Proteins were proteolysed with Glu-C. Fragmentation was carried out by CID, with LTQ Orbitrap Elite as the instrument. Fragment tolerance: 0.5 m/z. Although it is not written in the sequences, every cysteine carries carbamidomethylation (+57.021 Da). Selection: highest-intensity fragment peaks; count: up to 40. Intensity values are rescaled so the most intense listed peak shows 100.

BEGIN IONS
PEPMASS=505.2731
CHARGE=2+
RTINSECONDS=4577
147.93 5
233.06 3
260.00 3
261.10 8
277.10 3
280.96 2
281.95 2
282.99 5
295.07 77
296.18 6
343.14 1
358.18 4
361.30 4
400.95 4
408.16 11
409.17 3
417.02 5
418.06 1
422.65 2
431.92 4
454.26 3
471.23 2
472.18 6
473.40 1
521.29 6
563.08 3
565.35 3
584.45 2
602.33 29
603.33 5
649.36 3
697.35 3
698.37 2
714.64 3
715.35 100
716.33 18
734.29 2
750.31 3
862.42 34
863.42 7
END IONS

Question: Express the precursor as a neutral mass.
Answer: The m/z less the proton mass (1.00728), all multiplied by 2, is 1008.532 Da.

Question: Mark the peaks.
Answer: y(1) 147.93 | y(2) 295.07 | y(3) 408.16 | y(4) 521.29 | y(5) 649.36 | y(6) 750.31 | b(2) 260.00 | b(5) 602.33 | b(6) 715.35 | b(7) 862.42 | y(2)-H2O 277.10 | b(3)-H2O 343.14 | b(4)-H2O 471.23 | b(4)-NH3 472.18 | b(6)-H2O 697.35 | y(3) M+1 409.17 | b(5) M+1 603.33 | b(6) M+1 716.33

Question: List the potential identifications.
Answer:
1) KMTQIIFE, probability 0.99